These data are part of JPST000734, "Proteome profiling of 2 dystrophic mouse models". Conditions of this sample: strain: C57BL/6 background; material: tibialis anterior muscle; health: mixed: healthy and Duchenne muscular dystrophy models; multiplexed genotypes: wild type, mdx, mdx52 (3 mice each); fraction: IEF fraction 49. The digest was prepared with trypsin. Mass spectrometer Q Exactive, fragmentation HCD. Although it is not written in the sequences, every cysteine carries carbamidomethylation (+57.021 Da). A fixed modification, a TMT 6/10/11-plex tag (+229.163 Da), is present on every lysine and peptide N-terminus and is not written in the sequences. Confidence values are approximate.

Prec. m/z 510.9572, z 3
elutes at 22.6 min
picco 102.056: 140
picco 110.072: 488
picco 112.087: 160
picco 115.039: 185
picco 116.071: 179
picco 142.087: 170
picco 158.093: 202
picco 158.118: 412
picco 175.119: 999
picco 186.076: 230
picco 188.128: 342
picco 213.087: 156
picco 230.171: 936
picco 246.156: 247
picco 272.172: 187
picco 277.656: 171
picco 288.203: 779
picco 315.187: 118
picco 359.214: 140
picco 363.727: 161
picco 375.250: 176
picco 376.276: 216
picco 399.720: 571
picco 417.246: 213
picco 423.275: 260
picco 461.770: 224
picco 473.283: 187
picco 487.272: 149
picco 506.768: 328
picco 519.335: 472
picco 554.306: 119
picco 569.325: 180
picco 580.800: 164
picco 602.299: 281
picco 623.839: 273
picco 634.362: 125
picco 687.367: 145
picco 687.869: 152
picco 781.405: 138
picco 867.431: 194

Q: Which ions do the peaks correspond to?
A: {"y1": 376.276, "y2": 519.335, "y3": 634.362, "b5++": 399.720, "b7++": 506.768, "b3-NH3": 569.325, "b5-NH3": 781.405, "E immonium": 102.056, "R-NH3 immonium": 112.087, "intact tag": 230.171}

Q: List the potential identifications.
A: AERPDVDE[Methyl]K, probability 90%

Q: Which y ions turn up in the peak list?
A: y1, y2 and y3.

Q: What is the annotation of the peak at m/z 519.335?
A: The peak at m/z 519.335 comes from y2, that is, the last 2 residues (EK), charge 1+.